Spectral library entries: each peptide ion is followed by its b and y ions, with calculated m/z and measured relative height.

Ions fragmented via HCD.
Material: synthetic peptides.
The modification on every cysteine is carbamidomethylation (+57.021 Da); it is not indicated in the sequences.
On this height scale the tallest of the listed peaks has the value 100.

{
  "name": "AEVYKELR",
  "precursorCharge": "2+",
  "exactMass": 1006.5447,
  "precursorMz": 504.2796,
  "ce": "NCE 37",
  "peak_list": [[175.119, 18, "y1"], [201.087, 74, "b2"], [273.174, 3, "y4++"], [288.203, 40, "y2"], [300.155, 9, "b3"], [354.706, 13, "y5++"], [404.240, 7, "y6++"], [417.246, 27, "y3"], [468.761, 3, "y7++"], [545.341, 57, "y4"], [708.404, 100, "y5"], [720.356, 2, "b6"], [807.472, 50, "y6"], [936.515, 5, "y7"]]
}

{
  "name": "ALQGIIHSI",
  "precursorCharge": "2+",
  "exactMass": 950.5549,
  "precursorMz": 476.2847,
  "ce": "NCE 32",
  "peak_list": [[110.071, 44, "H immonium"], [132.102, 9, "y1"], [185.128, 61, "b2"], [219.134, 12, "y2"], [356.193, 100, "y3"], [469.277, 35, "y4"], [582.361, 11, "y5"], [639.382, 73, "y6"], [767.441, 20, "y7"]]
}

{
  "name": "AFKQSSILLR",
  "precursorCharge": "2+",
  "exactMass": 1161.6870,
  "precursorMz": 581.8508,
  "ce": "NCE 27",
  "peak_list": [[175.119, 9, "y1"], [219.113, 8, "b2"], [288.203, 4, "y2"], [347.208, 7, "b3"], [401.287, 6, "y3"], [472.798, 100, "y8++"], [475.266, 19, "b4"], [514.371, 4, "y4"], [546.332, 22, "y9++"], [562.298, 4, "b5"], [601.403, 14, "y5"], [649.330, 2, "b6"], [688.435, 57, "y6"], [762.414, 2, "b7"], [816.494, 86, "y7"], [875.499, 2, "b8"], [944.589, 20, "y8"], [988.583, 2, "b9"]]
}

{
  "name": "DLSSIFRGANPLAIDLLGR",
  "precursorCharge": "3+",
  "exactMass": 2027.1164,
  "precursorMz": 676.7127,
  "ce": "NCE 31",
  "peak_list": [[175.119, 4, "y1"], [229.118, 21, "b2"], [232.140, 6, "y2"], [316.150, 5, "b3"], [345.224, 6, "y3"], [403.182, 3, "b4"], [458.309, 23, "y4"], [484.300, 10, "y9++"], [516.266, 1, "b5"], [531.272, 6, "b10++"], [573.336, 29, "y5"], [579.799, 11, "b11++"], [636.341, 3, "b12++"], [671.859, 4, "b13++"], [683.402, 2, "y13++"], [686.420, 35, "y6"], [728.401, 2, "b14++"], [756.936, 34, "y14++"], [757.457, 100, "y7"], [813.478, 13, "y15++"], [819.436, 1, "b7"], [856.994, 20, "y16++"], [870.541, 9, "y8"], [900.510, 54, "y17++"], [947.495, 6, "b9"], [967.594, 9, "y9"], [1061.537, 36, "b10"], [1342.711, 4, "b13"]]
}

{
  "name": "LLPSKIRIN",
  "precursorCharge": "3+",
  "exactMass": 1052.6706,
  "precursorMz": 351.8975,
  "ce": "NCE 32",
  "peak_list": [[133.061, 3, "y1"], [227.175, 5, "b2"], [365.732, 8, "y6++"], [402.246, 12, "y3"], [414.259, 26, "y7++"], [515.330, 33, "y4"], [643.425, 43, "y5"], [730.457, 100, "y6"]]
}

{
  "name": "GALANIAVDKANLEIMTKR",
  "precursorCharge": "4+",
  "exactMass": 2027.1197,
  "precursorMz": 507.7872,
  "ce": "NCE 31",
  "peak_list": [[129.066, 14, "b2"], [175.119, 9, "y1"], [242.150, 18, "b3"], [268.155, 3, "y4++"], [303.214, 3, "y2"], [313.187, 3, "b4"], [324.697, 10, "y5++"], [389.218, 2, "y6++"], [404.262, 11, "y3"], [440.243, 2, "y11+++"], [445.760, 3, "y7++"], [473.266, 4, "y12+++"], [496.945, 15, "y13+++"], [502.781, 2, "y8++"], [534.640, 11, "y14+++"], [535.302, 26, "y4"], [538.300, 7, "y9++"], [540.314, 2, "b6"], [572.654, 12, "y15+++"], [596.333, 22, "y16+++"], [602.348, 14, "y10++"], [634.028, 6, "y17+++"], [648.386, 20, "y5"], [659.861, 25, "y11++"], [709.395, 38, "y12++"], [744.914, 100, "y13++"], [777.429, 12, "y6"], [801.456, 20, "y14++"], [858.477, 10, "y15++"], [890.513, 4, "y7"], [893.996, 4, "y16++"], [1004.556, 7, "y8"], [1075.593, 7, "y9"], [1318.715, 2, "y11"]]
}

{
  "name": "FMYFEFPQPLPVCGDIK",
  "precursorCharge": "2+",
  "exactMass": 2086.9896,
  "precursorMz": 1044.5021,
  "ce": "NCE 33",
  "peak_list": [[147.113, 5, "y1"], [260.197, 10, "y2"], [279.116, 44, "b2"], [375.224, 2, "y3"], [432.245, 8, "y4"], [442.180, 31, "b3"], [589.248, 6, "b4"], [592.276, 23, "y5"], [612.326, 5, "y11++"], [685.860, 5, "y12++"], [718.291, 12, "b5"], [788.397, 100, "y7"], [865.359, 4, "b6"], [901.481, 4, "y8"], [998.534, 79, "y9"], [1126.593, 3, "y10"], [1223.645, 93, "y11"], [1370.714, 21, "y12"], [1499.756, 5, "y13"], [1646.825, 3, "y14"], [1809.888, 1, "y15"]]
}

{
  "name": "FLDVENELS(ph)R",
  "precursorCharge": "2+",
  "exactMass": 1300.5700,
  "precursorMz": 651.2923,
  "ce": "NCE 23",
  "peak_list": [[175.119, 6, "y1"], [261.160, 53, "b2"], [342.117, 7, "y2"], [376.187, 48, "b3"], [475.255, 22, "b4"], [577.758, 7, "y9++"], [604.298, 15, "b5"], [698.287, 26, "y5"], [827.329, 39, "y6"], [926.398, 31, "y7"], [1041.425, 100, "y8"]]
}

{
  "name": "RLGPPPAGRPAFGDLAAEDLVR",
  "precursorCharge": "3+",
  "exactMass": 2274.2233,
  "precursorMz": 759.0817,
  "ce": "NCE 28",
  "peak_list": [[387.271, 33, "y3"], [451.770, 33, "b9++"], [695.373, 100, "b14++"], [886.499, 33, "y8"], [944.987, 67, "b19++"]]
}

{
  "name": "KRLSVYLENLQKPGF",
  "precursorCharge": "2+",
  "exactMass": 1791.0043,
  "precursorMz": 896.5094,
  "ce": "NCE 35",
  "peak_list": [[166.086, 5, "y1"], [223.108, 10, "y2"], [285.203, 7, "b2"], [320.160, 100, "y3"], [398.287, 2, "b3"], [430.771, 5, "b7++"], [448.255, 34, "y4"], [485.319, 3, "b4"], [495.293, 9, "b8++"], [552.314, 25, "b9++"], [576.314, 2, "y5"], [584.388, 11, "b5"], [608.856, 12, "b10++"], [672.885, 6, "b11++"], [736.933, 7, "b12++"], [747.451, 16, "b6"], [785.459, 12, "b13++"], [860.535, 15, "b7"], [989.578, 26, "b8"], [1103.621, 31, "b9"], [1216.705, 18, "b10"], [1344.763, 22, "b11"], [1472.858, 9, "b12"]]
}

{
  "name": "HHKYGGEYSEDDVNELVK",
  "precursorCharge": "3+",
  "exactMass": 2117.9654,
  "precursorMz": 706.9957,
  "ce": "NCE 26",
  "peak_list": [[147.113, 36, "y1"], [246.181, 27, "y2"], [275.125, 45, "b2"], [359.265, 18, "y3"], [405.188, 45, "b7++"], [486.720, 91, "b8++"], [530.236, 64, "b9++"], [594.757, 55, "b10++"], [602.351, 36, "y5"], [652.271, 45, "b11++"], [655.809, 9, "y11++"], [701.419, 27, "y6"], [709.784, 55, "b12++"], [759.318, 36, "b13++"], [809.369, 18, "b7"], [816.340, 18, "b14++"], [816.446, 45, "y7"], [880.861, 73, "b15++"], [922.931, 55, "y16++"], [931.473, 100, "y8"], [937.403, 55, "b16++"], [972.432, 18, "b8"], [986.937, 27, "b17++"], [991.461, 55, "y17++"], [1060.516, 64, "y9"], [1147.548, 82, "y10"], [1310.611, 18, "y11"]]
}

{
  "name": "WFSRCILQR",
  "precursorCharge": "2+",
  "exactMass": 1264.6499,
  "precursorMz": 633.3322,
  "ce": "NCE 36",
  "peak_list": [[175.119, 100, "y1"], [303.178, 13, "y2"], [334.155, 11, "b2"], [416.262, 14, "y3"], [423.242, 4, "y6++"], [466.758, 6, "y7++"], [529.346, 11, "y4"], [540.293, 7, "y8++"], [577.288, 7, "b4"], [689.376, 36, "y5"], [737.319, 11, "b5"], [850.403, 21, "b6"], [963.487, 32, "b7"], [1091.546, 29, "b8"]]
}